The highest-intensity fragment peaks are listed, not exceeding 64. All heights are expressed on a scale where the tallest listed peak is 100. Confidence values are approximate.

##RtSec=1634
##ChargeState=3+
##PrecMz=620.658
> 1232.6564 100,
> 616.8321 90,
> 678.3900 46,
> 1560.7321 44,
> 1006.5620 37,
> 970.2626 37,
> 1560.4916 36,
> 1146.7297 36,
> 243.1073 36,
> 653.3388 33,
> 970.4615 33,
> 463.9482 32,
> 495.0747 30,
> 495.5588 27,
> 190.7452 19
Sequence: NQASLNPENTIFDIKR
Reliability: 90%
Mods: none | Cleavages seen: 4 of 15
Peak labels:
m/z 243.1073: b2
m/z 616.8321: y10^2
m/z 678.3900: y5
m/z 1006.5620: y8
m/z 1232.6564: y10

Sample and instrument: Biological source: Spironucleus salmonicida. Experimental condition: extract: native anti-HA co-immunoprecipitation eluate. Digest: trypsin. Analysis was carried out on Orbitrap Fusion Lumos.